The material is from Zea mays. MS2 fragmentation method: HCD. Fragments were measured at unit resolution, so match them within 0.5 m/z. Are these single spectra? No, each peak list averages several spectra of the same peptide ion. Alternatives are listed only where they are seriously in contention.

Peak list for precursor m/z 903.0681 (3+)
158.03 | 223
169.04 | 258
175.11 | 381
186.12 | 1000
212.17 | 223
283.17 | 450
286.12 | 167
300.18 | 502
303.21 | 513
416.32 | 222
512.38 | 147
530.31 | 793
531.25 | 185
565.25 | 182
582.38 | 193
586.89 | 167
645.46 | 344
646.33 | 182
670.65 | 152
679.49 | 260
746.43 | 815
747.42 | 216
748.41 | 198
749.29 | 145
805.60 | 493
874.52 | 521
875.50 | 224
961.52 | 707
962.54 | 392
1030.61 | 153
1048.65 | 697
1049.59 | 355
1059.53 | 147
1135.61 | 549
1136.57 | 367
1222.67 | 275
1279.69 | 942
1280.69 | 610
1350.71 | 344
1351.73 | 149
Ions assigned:
158.03,a2 or y1-NH3
169.04,b2-NH3
175.11,y1
186.12,b2
283.17,b3-NH3
286.12,y2-NH3
300.18,b3
303.21,y2
416.32,y3
512.38,y4-H2O
530.31,y4
531.25,y4 isotope
565.25,b6-NH3
582.38,b6
586.89,b12++
645.46,y5
646.33,y5 isotope
679.49,b14++
746.43,y6
747.42,y6 isotope
874.52,y7
875.50,y7 isotope
961.52,y8
962.54,y8 isotope
1030.61,y9-H2O
1048.65,y9
1049.59,y9 isotope
1135.61,y10
1136.57,y10 isotope
1222.67,y11
1279.69,y12
1280.69,y12 isotope
1350.71,y13
1351.73,y13 isotope
Plausible peptides:
1. NANPNANSNSTSNAAGSSSSQTDNIQR | 99%
PTMs: none; Molecular formula: C102H167N39O48; Order taken from the database: N1-A2, P4-A6, N7-S12, N13-A14